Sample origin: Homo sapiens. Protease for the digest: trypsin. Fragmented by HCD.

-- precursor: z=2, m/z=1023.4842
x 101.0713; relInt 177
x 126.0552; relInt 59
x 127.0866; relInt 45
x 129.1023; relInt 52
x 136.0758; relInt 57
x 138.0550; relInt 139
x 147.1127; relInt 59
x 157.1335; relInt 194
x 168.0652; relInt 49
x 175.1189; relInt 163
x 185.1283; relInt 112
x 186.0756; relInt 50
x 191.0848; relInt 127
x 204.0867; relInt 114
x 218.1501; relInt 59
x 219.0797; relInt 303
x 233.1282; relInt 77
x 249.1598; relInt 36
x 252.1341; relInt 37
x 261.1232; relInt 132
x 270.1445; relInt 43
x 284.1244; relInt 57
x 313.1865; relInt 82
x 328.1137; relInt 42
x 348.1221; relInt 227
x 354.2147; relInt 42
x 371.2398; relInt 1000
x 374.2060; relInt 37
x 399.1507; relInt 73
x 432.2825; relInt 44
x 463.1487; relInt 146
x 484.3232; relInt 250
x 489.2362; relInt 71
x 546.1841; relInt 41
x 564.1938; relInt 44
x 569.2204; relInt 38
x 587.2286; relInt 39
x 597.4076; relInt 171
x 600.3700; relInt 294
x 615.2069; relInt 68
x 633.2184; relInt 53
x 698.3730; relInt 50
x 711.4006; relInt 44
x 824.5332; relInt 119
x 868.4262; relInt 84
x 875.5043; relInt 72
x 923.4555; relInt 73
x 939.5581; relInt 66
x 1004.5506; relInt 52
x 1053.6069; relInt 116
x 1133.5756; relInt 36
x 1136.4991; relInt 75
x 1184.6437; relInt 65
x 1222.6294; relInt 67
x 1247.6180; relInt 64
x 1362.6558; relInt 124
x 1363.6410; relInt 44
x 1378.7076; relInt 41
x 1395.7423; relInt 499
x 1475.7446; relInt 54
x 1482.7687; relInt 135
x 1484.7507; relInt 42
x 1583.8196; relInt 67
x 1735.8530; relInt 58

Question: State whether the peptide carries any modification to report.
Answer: Yes. What should be reported: oxidation on M1.

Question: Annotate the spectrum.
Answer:
y1+	175.12
a2+	191.08
b2+	219.08
b3-CH4SO+	284.12
b3+	348.12
y3-NH3+	354.21
y3+	371.24
b4-CH4SO+	399.15
b4+	463.15
y4+	484.32
b5-H2O+	546.18
b5+	564.19
b6-CH4SO+	587.23
y5+	597.41
b6-H2O+	633.22
y12++	698.37
y7+	824.53
y8+	939.56
y9+	1053.61
y10+	1184.64
y12-NH3+	1378.71
y12+	1395.74
y13+	1482.77
y14+	1583.82

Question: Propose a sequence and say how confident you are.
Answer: M(+15.99)AEDTSPNMNDNILLPVR (confidence 0.99)

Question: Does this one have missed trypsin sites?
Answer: Zero.

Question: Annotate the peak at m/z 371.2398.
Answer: Ion y3+ is the peak at m/z 371.2398: the last 3 residues (PVR), charge 1+.

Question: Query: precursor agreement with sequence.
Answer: m/z (calc) = 1023.4852; error = -0.9 ppm.